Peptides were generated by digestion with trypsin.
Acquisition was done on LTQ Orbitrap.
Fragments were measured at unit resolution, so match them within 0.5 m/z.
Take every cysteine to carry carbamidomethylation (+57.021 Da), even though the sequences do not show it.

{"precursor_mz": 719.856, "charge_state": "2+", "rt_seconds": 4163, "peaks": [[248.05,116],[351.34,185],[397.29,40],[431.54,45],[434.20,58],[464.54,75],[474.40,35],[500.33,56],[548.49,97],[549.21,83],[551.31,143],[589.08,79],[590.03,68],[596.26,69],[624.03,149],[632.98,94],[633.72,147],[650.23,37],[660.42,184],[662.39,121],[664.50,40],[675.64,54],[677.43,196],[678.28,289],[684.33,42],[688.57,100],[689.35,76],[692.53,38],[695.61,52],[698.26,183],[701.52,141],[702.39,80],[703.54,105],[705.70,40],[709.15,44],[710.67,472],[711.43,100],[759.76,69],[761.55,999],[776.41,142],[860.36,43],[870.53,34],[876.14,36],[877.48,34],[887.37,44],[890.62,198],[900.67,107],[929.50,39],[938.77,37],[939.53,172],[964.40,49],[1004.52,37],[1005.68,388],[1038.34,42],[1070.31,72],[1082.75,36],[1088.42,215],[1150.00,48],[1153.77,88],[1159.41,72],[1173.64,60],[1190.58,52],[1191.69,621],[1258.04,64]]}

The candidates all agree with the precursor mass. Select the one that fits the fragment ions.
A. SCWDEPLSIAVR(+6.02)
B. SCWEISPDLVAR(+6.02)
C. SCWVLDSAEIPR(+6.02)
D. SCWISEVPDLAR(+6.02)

The peptide is SCWDEPLSIAVR(+6.02) (A).

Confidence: near certain, 99%
Assignments:
mz,ion
248.05,b2
351.34,y3
434.20,b3
549.21,b4
551.31,y5
650.23,a5
664.50,y6
678.28,b5
710.67,precursor-H2O²⁺
761.55,y7
860.36,a7
870.53,b7-H2O
890.62,y8
1005.68,y9
1088.42,b9
1159.41,b10
1173.64,y10-H2O
1191.69,y10